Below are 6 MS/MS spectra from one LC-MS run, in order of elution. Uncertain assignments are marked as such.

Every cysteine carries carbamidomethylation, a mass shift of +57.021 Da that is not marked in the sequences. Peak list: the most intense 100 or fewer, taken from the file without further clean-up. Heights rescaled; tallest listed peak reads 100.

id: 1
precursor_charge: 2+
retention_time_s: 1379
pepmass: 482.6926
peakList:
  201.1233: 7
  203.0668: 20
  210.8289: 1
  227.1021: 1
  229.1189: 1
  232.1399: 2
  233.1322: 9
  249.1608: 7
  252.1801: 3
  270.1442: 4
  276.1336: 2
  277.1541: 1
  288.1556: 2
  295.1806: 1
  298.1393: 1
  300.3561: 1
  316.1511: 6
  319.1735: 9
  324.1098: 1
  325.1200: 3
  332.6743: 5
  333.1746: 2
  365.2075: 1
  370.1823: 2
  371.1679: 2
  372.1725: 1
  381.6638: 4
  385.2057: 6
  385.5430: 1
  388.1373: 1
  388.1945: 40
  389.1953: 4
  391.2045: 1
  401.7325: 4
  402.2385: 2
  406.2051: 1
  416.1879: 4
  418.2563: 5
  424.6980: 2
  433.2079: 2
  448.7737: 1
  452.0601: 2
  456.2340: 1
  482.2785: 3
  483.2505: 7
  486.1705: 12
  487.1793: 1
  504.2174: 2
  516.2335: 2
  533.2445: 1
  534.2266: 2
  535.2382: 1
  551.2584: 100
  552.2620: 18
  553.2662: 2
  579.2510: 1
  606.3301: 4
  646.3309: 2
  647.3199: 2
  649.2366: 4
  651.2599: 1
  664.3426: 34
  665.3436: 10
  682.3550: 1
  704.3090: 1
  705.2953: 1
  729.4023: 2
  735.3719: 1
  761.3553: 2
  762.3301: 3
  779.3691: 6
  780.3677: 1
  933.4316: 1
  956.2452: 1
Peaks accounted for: 201.12 is internal DL-CO, 203.07 is b2, 229.12 is internal DL, 232.14 is y2, 249.16 is internal LY-CO, 276.13 is y5-H3PO4^2+, 277.15 is internal LY, 288.16 is a3, 298.14 is b3-H2O, 316.15 is b3, 319.17 is y3, 325.12 is y5^2+, 332.67 is y6-H3PO4^2+, 333.17 is y6-H3PO4^2+ isotope, 381.66 is y6^2+, 388.19 is y4-H3PO4, 389.20 is y4-H3PO4 isotope, 486.17 is y4, 551.26 is y5-H3PO4, 552.26 is y5-H3PO4 isotope, 553.27 is y5-H3PO4 2nd isotope, 649.24 is y5, 664.34 is y6-H3PO4, 665.34 is y6-H3PO4 isotope, 779.37 is y7-H3PO4, 780.37 is y7-H3PO4 isotope
Rank 1: SDLYS[+79.9663]SGR, 0.95
Elemental formula: C36H58N11O18P
Protein's organism: Homo sapiens

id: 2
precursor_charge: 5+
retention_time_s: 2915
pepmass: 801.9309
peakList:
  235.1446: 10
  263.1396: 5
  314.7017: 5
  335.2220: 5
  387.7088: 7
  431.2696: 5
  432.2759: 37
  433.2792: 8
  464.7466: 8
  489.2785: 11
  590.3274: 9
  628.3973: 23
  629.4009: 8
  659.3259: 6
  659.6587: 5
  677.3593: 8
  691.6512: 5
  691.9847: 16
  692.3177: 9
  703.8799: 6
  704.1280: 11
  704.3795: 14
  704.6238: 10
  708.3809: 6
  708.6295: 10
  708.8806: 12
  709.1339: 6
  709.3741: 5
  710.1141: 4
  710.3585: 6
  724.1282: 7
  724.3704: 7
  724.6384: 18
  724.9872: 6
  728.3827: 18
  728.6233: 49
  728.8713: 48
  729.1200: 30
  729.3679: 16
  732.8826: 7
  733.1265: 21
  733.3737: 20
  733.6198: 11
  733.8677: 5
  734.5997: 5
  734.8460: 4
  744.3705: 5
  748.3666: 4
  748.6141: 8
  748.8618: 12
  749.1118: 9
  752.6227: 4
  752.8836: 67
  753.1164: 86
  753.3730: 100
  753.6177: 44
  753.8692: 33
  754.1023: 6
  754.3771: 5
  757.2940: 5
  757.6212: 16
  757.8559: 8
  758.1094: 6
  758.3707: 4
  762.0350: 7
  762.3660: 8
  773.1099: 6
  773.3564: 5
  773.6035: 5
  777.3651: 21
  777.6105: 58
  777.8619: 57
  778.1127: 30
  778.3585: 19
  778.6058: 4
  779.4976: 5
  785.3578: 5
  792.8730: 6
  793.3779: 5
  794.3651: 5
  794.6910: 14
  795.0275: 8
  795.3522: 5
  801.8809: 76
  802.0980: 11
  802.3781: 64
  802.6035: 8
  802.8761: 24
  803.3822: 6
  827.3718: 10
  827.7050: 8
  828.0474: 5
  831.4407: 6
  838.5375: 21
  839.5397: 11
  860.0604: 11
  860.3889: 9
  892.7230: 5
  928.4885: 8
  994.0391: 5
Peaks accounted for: 235.14 is a2, 263.14 is b2, 387.71 is y8^2+, 464.75 is y10^2+, 489.28 is y5, 590.33 is y6, 677.36 is y7, 831.44 is y9, 928.49 is y10
Rank 1: YVTKPNS[+79.9663]DDEDDGDEKEDDEEDKDDVPGPSTGGSLR, 0.45; alternatively YVT[+79.9663]KPNSDDEDDGDEKEDDEEDKDDVPGPSTGGSLR, 0.15
Positional isomers that this scan does not fully resolve.

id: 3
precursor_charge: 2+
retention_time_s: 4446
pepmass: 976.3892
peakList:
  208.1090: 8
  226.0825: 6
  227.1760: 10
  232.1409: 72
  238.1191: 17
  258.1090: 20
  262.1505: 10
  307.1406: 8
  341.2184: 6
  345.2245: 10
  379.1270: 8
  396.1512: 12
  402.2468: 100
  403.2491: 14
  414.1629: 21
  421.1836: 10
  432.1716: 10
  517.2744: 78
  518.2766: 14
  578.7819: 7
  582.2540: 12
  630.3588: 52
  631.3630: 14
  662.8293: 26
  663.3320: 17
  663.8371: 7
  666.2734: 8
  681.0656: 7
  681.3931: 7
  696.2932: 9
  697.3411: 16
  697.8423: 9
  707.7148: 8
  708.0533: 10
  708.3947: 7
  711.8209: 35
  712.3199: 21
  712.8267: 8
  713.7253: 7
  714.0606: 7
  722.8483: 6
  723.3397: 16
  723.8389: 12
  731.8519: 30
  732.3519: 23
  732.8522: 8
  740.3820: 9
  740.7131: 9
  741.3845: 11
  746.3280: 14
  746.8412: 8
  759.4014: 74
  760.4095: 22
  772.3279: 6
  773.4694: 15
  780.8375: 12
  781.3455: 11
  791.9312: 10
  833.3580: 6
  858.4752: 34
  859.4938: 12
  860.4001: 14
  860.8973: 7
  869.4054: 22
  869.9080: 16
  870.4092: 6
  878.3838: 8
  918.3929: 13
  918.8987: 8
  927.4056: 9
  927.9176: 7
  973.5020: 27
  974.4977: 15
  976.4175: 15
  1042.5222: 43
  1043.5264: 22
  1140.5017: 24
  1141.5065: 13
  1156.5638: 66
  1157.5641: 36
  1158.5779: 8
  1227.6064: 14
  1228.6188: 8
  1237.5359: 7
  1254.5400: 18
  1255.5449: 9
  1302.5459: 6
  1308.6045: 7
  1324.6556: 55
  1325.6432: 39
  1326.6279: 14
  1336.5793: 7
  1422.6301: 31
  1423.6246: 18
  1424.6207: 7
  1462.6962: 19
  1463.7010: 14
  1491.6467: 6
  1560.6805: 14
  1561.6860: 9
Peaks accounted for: 232.14 is y2, 258.11 is b3-H2O, 345.22 is y3, 402.25 is y4, 403.25 is y4 isotope, 432.17 is b5-H3PO4, 517.27 is y5, 518.28 is y5 isotope, 578.78 is y11-H3PO4^2+, 630.36 is y6, 631.36 is y6 isotope, 662.83 is y13-H3PO4^2+, 663.33 is y13-H3PO4^2+ isotope, 663.84 is y13-H3PO4^2+ 2nd isotope, 711.82 is y13^2+, 712.32 is y13^2+ isotope, 712.83 is y13^2+ 2nd isotope, 741.38 is y7-H2O, 746.33 is y14-H3PO4^2+, 759.40 is y7, 760.41 is y7 isotope, 833.36 is y16-H3PO4^2+, 858.48 is y8, 927.41 is parent-H3PO4^2+, 973.50 is y9, 974.50 is y9 isotope, 1042.52 is y10-H3PO4, 1043.53 is y10-H3PO4 isotope, 1140.50 is y10, 1141.51 is y10 isotope, 1156.56 is y11-H3PO4, 1157.56 is y11-H3PO4 isotope, 1227.61 is y12-H3PO4, 1228.62 is y12-H3PO4 isotope, 1254.54 is y11, 1255.54 is y11 isotope, 1324.66 is y13-H3PO4, 1422.63 is y13, 1423.62 is y13 isotope, 1424.62 is y13 2nd isotope, 1491.65 is y14-H3PO4
Rank 1: TSSSS[+79.9663]PANS[+79.9663]DVEIDGIGR, 0.98
Elemental formula: C71H120N22O38P2
Protein's organism: Homo sapiens

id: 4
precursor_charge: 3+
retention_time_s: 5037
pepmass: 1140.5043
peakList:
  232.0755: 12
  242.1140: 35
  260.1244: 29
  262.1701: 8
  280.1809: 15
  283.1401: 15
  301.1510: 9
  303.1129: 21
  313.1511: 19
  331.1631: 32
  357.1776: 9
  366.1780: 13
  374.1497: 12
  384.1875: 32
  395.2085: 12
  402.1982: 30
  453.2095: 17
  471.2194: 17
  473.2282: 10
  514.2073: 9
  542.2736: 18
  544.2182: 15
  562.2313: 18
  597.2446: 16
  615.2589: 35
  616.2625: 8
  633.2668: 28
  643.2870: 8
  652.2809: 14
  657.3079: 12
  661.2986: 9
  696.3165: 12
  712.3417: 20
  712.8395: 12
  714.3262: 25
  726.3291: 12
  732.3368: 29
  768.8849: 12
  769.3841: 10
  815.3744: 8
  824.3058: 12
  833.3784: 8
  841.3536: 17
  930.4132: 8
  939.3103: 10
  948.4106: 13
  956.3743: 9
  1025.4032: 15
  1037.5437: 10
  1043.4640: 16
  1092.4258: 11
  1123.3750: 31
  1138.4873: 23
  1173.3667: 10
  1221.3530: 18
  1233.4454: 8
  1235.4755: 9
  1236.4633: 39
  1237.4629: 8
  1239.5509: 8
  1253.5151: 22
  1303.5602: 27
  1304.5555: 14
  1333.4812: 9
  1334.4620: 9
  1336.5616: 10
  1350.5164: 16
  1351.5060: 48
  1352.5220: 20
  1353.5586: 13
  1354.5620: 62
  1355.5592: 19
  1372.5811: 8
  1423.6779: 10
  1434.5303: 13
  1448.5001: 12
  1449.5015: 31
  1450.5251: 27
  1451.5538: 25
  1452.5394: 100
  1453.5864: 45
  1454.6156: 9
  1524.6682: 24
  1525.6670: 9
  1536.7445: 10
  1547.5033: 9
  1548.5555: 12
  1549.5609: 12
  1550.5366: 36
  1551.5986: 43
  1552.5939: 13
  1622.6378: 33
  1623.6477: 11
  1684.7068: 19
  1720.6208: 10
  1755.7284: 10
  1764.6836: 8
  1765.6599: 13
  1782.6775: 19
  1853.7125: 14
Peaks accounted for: 643.29 is y11-H2O^2+, 652.28 is y11^2+, 712.34 is b12^2+, 712.84 is b12^2+ isotope, 768.88 is b13^2+, 769.38 is b13^2+ isotope, 1037.54 is b9, 1092.43 is y9-NH3, 1239.55 is y11-CH4SO, 1303.56 is y11, 1304.56 is y11 isotope, 1372.58 is y12-H3PO4, 1423.68 is b12, 1452.54 is y12-H2O, 1536.74 is b13
Rank 1: KDIDHETVVEEQIIGENS[+79.9663]PPDYSEYM[+15.9949]TGK, 0.90
Elemental formula: C143H220N35O58PS
Protein's organism: Homo sapiens

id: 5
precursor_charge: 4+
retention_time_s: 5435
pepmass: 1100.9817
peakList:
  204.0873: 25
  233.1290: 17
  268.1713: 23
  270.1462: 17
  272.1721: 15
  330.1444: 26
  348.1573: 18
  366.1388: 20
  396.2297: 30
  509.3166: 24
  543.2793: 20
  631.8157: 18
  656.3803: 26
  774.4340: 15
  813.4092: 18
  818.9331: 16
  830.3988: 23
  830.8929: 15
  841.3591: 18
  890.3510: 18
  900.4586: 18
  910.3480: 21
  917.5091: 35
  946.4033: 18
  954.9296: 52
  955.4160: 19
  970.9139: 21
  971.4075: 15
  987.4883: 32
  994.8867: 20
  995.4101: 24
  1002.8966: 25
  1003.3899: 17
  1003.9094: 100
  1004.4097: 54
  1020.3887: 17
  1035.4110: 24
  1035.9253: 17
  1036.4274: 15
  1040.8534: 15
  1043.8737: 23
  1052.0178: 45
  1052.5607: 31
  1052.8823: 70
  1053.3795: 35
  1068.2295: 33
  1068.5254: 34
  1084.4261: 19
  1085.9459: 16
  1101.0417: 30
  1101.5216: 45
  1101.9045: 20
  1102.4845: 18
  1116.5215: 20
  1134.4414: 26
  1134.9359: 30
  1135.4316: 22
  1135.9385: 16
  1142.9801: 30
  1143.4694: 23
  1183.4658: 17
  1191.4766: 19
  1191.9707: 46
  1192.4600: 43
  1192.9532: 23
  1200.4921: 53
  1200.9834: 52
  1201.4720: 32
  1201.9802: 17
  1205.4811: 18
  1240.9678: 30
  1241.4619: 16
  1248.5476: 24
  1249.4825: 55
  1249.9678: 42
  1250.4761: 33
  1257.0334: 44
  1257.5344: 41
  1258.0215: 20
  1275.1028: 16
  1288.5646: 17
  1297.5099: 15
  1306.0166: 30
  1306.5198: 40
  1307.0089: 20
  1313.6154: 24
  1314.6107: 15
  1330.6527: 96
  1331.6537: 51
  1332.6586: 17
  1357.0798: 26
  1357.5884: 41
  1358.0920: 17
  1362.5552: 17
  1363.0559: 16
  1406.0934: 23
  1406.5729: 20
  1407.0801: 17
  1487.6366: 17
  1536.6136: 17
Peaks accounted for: 270.15 is b3-H2O, 348.16 is internal PYS, 543.28 is b6-H2O, 656.38 is b7-H2O, 830.40 is b16-H2O^2+, 830.89 is b16-H2O^2+ isotope, 900.46 is b9-NH3, 910.35 is y16-NH3^2+, 917.51 is b9, 970.91 is y18-H3PO4^2+, 971.41 is y18-H3PO4^2+ isotope, 1035.41 is y19-H3PO4^2+, 1084.43 is y19^2+, 1085.95 is y20-H3PO4^2+, 1134.44 is y9, 1142.98 is y21-H3PO4^2+, 1191.97 is y21^2+, 1200.49 is y32^3+, 1205.48 is y10, 1240.97 is y22-NH3^2+, 1241.46 is y22-NH3^2+ isotope, 1249.48 is y22^2+, 1257.03 is y23-H3PO4^2+, 1257.53 is y23-H3PO4^2+ isotope, 1297.51 is y23-NH3^2+, 1306.02 is y23^2+, 1306.52 is y23^2+ isotope, 1313.62 is b13-NH3, 1314.61 is b13-NH3 isotope, 1330.65 is b13, 1331.65 is b13 isotope, 1332.66 is b13 2nd isotope, 1357.08 is y25-H3PO4^2+, 1357.59 is y25-H3PO4^2+ isotope, 1358.09 is y25-H3PO4^2+ 2nd isotope, 1362.56 is y24^2+, 1363.06 is y24^2+ isotope, 1406.09 is y25^2+, 1487.64 is y26^2+, 1536.61 is y13
Rank 1: SSISSVLKDPDSNPYSLLDNTESDQTADTDASESHHS[+79.9663]TNR, 0.50; alternatively SSISSVLKDPDSNPYSLLDNTESDQTADTDASESHHST[+79.9663]NR, 0.20; alternatively SSISSVLKDPDSNPYSLLDNTESDQTADTDASES[+79.9663]HHSTNR, 0.15; alternatively SSISSVLKDPDSNPYSLLDNTESDQTADTDAS[+79.9663]ESHHSTNR, 0.05
Positional isomers that this scan does not fully resolve.
Protein's organism: Homo sapiens

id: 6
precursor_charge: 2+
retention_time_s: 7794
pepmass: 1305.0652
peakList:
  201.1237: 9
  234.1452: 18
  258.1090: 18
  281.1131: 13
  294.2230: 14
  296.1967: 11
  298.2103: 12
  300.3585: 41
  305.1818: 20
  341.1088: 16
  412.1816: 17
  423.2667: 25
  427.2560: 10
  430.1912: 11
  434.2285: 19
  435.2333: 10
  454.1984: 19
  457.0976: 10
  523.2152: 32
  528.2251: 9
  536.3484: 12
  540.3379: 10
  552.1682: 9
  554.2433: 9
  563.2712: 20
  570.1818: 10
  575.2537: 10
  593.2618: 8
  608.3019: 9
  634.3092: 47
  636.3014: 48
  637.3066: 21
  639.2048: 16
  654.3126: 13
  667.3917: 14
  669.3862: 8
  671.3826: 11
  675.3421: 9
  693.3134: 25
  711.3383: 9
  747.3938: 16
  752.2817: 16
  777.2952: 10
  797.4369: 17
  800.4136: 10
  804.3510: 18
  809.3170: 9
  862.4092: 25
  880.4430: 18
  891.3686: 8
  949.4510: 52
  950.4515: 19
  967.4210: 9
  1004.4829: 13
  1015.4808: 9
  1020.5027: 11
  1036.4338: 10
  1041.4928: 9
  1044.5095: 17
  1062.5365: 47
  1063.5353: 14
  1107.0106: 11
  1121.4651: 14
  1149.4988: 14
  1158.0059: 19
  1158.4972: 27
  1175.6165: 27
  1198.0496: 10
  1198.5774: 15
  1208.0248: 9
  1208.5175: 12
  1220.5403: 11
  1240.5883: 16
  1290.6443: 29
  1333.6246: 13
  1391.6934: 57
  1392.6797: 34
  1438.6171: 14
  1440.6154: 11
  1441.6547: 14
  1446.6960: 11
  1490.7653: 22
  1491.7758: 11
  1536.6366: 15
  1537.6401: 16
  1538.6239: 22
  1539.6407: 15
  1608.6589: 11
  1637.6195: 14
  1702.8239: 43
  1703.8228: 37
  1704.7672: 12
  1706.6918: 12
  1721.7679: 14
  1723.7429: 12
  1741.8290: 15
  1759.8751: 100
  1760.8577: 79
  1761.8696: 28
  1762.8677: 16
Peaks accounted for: 201.12 is b2, 234.15 is y2, 305.18 is y3, 434.23 is y4, 435.23 is y4 isotope, 457.10 is internal SS[+79.9663]SD, 552.17 is b5-H2O, 563.27 is y5, 570.18 is b5, 634.31 is y6, 639.20 is b6-H3PO4, 747.39 is y7, 752.28 is b7-H3PO4, 809.32 is b8-H3PO4, 862.41 is y8, 880.44 is y17^2+, 949.45 is y9, 950.45 is y9 isotope, 1044.51 is y10-H2O, 1062.54 is y10, 1063.54 is y10 isotope, 1175.62 is y11, 1290.64 is y12, 1391.69 is y13, 1490.77 is y14, 1491.78 is y14 isotope, 1702.82 is y16, 1703.82 is y16 isotope, 1741.83 is y17-H2O, 1759.88 is y17
Rank 1: LSS[+79.9663]SDS[+79.9663]IGPDVTDILSDIAEEASK, 0.55; alternatively LSSS[+79.9663]DS[+79.9663]IGPDVTDILSDIAEEASK, 0.20; alternatively LSS[+79.9663]S[+79.9663]DSIGPDVTDILSDIAEEASK, 0.10; alternatively LS[+79.9663]SSDS[+79.9663]IGPDVTDILSDIAEEASK, 0.10
Positional isomers that this scan does not fully resolve.
Protein's organism: Homo sapiens

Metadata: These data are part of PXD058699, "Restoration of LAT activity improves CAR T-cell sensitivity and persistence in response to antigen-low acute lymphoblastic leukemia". Derived from Homo sapiens. Experimental condition: strain: Jurkat (CD22BBz CAR clone) co-incubated with NALM6; material: cells; time: 15 min co-incubation; extract: phosphopeptides (TiO2 and Fe-NTA enrichment); fraction: high pH fraction 6. The digesting enzyme was trypsin. MS/MS on Q Exactive HF-X, fragmentation by HCD.